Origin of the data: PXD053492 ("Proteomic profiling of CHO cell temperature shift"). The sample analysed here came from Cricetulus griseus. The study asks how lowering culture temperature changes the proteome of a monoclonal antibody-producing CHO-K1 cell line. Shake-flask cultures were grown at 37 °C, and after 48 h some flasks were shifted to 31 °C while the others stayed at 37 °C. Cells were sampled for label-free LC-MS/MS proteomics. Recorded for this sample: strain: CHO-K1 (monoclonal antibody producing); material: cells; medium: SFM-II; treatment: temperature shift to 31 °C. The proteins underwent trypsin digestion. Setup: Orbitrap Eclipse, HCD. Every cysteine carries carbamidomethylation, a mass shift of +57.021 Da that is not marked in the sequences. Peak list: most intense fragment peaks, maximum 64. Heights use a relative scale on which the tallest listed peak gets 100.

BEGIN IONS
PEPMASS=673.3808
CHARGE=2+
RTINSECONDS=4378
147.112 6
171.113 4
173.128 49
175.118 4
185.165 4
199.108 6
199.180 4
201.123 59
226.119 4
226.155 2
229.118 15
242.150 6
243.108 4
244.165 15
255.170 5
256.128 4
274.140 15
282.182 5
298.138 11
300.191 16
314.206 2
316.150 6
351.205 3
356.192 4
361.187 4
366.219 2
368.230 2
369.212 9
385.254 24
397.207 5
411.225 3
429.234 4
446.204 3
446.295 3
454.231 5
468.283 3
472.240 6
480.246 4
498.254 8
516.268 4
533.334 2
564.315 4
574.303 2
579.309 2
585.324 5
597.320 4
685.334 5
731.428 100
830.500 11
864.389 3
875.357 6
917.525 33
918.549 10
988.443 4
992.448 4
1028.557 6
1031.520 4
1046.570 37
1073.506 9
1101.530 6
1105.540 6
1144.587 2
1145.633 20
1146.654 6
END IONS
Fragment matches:
731.43  y7+
201.12  b2+
173.13  a2+
1046.57  y10+
917.53  y9+
1145.63  y11+
300.19  b3+
274.14  int(SSV)
229.12  int(VE)
830.50  y8+
298.14  int(VES-H2O)
498.25  b5-H2O+
199.11  int(PT)
316.15  int(VES)
472.24  int(PTSSV)
1028.56  y10-H2O+
147.11  y1+
585.32  int(PTSSVI)
282.18  b3-H2O+
171.11  int(PT-CO)
429.23  b4+
256.13  int(SSV-H2O)
597.32  b6-H2O+
516.27  b5+
564.32  y11-H2O++
446.30  y4+
411.23  b4-H2O+
533.33  y5+
366.22  y7++
Proposed sequence: SLVESVPTSSVIK, probability 99%
Precursor mass error: -2.2 ppm
Matched intensity: 71%
Bonds covered: 8 of 12
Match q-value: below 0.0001
Observed mass: 1344.747 Da